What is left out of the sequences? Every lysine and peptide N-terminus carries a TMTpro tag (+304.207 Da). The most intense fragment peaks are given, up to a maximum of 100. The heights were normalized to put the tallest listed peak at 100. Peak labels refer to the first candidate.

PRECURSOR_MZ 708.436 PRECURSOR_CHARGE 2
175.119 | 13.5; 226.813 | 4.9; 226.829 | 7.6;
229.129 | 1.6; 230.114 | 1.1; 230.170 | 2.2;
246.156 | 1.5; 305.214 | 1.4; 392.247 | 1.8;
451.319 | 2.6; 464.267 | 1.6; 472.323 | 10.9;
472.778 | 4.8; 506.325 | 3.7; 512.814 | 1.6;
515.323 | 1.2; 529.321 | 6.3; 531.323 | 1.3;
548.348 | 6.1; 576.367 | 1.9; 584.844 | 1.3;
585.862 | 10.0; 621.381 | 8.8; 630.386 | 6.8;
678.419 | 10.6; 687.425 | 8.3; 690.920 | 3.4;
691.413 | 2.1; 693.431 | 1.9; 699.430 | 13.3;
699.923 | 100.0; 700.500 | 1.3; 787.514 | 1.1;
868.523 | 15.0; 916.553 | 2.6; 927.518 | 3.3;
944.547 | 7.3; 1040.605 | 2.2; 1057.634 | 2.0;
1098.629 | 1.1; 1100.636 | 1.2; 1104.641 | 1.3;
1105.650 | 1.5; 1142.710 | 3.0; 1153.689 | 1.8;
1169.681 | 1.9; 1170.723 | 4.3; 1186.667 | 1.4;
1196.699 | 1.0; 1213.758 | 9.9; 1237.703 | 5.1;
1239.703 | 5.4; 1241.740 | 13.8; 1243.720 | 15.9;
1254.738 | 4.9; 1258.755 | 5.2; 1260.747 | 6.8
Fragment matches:
ion	m/z
y1 +R	175.119
y2 +A	246.156
y4 +LL	472.323
y8	868.523
y9++ +R	512.814
b1 +S	392.247
b2 +R	548.348
b6	944.547
b6++	472.778
b7 +L	1057.634
b7++	529.321
b8 +L	1170.723
b8++	585.862
b9 +A	1241.740
b9++	621.381
y2-NH3	229.129
b2-NH3	531.323
b6-NH3	927.518
b6-NH3++	464.267
b7-NH3	1040.605
b8-NH3	1153.689
a6	916.553
a9	1213.758
parent-H2O++	699.430
parent-NH3++	699.923
cleaved tag	305.214
Possible peptides:
1. SRPAVELLAR - 99%
Explained intensity: 68%; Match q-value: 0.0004; Residues whose order the peaks leave open: P3-E6

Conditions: The proteins were cleaved with trypsin. Analysis was carried out on Orbitrap Fusion Lumos.